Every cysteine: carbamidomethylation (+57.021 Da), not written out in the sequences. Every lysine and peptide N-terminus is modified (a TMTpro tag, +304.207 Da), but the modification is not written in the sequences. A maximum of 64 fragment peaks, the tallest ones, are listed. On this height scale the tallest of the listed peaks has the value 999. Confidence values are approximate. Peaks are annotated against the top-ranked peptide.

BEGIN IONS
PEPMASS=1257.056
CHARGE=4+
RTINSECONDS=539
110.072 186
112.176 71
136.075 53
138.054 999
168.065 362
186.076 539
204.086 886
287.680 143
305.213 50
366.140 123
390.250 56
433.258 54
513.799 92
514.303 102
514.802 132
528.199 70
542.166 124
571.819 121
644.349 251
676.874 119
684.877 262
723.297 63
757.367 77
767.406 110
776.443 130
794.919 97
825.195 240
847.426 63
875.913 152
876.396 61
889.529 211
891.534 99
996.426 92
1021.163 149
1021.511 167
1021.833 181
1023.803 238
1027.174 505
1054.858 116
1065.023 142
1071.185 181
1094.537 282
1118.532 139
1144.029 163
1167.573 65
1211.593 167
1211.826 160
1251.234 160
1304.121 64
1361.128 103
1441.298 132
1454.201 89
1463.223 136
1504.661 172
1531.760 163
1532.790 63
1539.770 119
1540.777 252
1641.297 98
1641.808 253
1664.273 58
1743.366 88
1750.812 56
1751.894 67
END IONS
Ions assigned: nothing assigned
Candidate: not identified
Precursor neutral mass: 5024.195 Da

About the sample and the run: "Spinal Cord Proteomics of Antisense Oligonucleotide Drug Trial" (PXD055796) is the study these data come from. The sample under study is from Homo sapiens. The digesting enzyme was trypsin. The measurements used Orbitrap Astral as the mass spectrometer and HCD for fragmentation.